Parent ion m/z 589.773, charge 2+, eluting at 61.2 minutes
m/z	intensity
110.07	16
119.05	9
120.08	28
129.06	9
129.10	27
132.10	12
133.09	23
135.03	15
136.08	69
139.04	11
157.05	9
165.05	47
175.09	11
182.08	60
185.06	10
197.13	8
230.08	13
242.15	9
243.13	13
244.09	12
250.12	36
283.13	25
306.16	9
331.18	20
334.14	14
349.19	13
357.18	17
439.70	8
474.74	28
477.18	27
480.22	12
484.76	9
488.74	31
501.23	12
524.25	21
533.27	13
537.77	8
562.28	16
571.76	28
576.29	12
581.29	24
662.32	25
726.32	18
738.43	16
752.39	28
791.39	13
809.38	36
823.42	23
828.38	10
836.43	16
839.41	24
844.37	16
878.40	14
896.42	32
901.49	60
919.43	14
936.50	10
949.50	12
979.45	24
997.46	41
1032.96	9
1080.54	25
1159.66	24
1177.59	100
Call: KGYPSEFSTY
Certainty: secure, 99%
Modified residues: none; Formula: C55H75N11O18; Matched intensity: 29%; Cleavages seen: 6 of 9; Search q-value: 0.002; Source protein: Casein kinase I isoform epsilon (CSNK1E, P49674); Location: 242-251; Species: Homo sapiens; Residues the ladder does not order: K1-Y3, P4-S5
Peak assignments: 120.08 is imm F, 136.08 is imm Y, 182.08 is y1, 283.13 is y2, 331.18 is b3-H2O, 349.19 is b3, 439.70 is b8-H2O 2+, 533.27 is b5, 662.32 is b6, 809.38 is b7, 878.40 is b8-H2O, 896.42 is b8, 979.45 is b9-H2O, 997.46 is b9

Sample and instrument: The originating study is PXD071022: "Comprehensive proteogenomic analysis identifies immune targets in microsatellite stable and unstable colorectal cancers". The sample was prepared from Homo sapiens. Conditions of this sample: material: primary tumor tissue (colon); clinical group: colorectal adenocarcinoma; extract: HLA class I peptides (W6/32 immunoprecipitation). No enzymatic digestion preceded the measurement of these peptides. Data acquired on Orbitrap Ascend.